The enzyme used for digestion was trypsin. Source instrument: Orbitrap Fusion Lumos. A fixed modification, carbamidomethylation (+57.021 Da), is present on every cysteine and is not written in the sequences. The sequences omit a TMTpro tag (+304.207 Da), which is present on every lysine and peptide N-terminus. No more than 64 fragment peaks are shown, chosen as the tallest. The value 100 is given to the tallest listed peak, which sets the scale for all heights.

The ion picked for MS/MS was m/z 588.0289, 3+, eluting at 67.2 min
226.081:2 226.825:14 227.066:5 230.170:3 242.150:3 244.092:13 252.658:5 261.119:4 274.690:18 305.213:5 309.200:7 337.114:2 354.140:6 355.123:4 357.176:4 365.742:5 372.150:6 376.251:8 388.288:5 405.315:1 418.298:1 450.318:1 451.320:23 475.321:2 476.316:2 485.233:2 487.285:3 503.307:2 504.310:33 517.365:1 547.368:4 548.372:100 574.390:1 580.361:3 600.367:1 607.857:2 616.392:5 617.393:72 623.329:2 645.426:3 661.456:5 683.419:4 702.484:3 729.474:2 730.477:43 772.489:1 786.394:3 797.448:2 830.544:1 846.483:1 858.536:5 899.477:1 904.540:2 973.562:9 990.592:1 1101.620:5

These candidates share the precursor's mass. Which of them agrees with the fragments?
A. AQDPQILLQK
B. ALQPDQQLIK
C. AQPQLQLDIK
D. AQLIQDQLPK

Option D. The b and y ion matches total 3 for A, 3 for B, 3 for C and 12 for D.

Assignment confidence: 99%
Labelled peaks: 451.320 -> y1, 548.372 -> y2, 274.690 -> y2++, 661.456 -> y3, 904.540 -> y5, 376.251 -> b1, 504.310 -> b2, 617.393 -> b3, 730.477 -> b4, 858.536 -> b5, 973.562 -> b6, 1101.620 -> b7, 772.489 -> y4-NH3, 487.285 -> b2-NH3, 600.367 -> b3-NH3, 476.316 -> a2, 702.484 -> a4, 830.544 -> a5, 242.150 -> int(QL), 244.092 -> int(QD), 357.176 -> int(IQD), 372.150 -> int(QDQ), 485.233 -> int(IQDQ), 305.213 -> whole tag